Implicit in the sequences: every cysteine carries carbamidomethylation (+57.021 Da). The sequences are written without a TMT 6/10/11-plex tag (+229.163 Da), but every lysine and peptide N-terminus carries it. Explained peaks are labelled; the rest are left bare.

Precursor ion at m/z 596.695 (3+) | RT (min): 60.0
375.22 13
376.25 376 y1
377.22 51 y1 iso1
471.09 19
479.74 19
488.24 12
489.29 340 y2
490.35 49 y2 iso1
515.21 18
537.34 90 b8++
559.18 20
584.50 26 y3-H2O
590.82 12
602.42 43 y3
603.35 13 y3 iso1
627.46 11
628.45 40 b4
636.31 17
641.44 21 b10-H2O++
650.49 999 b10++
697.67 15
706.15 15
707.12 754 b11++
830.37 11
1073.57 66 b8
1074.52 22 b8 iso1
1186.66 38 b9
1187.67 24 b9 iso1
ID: EGVIGCLDLILK (prob. 0.99)
Formula: C75[13C]8H144N16[15N]2O22S; Calculated monoisotopic mass: 1787.0632 Da; Matched intensity: 94%; Source protein: Cytoskeleton-associated protein 5 (CKAP5, Q14008); Measured neutral mass: 1787.063 Da; Order taken from the database: E1-I4, G5-D8

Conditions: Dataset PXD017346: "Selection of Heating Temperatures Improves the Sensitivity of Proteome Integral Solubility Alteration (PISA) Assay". The sample was obtained from Homo sapiens. Sample details: material: cell line lysate. Digestion of the proteins employed trypsin. For these measurements the instrument was Orbitrap Fusion and fragmentation was done by CID. Fragments were measured at unit resolution, so match them within 0.5 m/z.